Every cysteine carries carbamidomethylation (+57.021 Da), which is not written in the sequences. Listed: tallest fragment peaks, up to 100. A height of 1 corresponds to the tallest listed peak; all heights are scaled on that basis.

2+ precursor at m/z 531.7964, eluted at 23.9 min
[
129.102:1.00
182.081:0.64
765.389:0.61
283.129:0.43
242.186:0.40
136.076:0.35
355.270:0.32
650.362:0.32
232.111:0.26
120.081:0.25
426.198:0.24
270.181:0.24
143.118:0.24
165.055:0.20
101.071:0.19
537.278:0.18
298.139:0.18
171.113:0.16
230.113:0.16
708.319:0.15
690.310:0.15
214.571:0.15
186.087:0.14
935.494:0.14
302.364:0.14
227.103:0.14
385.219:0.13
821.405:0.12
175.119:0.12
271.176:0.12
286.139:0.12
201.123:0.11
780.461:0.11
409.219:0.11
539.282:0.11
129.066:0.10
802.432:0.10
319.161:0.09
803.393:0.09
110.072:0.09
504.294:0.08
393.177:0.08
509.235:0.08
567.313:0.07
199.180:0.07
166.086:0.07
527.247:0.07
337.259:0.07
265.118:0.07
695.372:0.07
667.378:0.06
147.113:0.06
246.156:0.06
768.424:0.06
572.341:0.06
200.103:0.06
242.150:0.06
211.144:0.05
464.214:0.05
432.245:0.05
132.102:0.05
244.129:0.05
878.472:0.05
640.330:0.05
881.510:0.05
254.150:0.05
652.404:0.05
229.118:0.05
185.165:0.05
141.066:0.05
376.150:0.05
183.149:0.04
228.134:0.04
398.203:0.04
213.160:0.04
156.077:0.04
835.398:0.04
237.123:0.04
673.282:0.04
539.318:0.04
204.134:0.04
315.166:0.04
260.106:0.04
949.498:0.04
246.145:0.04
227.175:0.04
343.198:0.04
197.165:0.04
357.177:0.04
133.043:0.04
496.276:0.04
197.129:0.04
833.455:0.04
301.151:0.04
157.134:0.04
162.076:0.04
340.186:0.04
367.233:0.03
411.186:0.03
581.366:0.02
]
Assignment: IKIPEAQTY
P(correct): 0.99
Other contenders: -
Modifications: none
Formula: C49H79N11O15
Share of listed intensity explained: 34%
Backbone bonds with an ion: 7 of 8
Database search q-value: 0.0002
Annotated peaks: imm. Q 101.071 | imm. Y 136.076 | y1 182.081 | b2 242.186 | y2-18 265.118 | y2 283.129 | int. PEA 298.139 | int. AQT 301.151 | b3-18 337.259 | int. IPE 340.186 | b3 355.270 | y3-18 393.177 | y3 411.186 | int. PEAQ 426.198 | y4-18 464.214 | int. PEAQT 527.247 | b5 581.366 | b6 652.404 | y6-18 690.310 | y6 708.319 | b7 780.461 | y7-18 803.393 | y7 821.405 | b8 881.510 | y8 949.498

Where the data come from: The specimen is from Legionella pneumophila. Protein digestion was performed with trypsin. Fragment spectra were generated by HCD and measured on Q Exactive.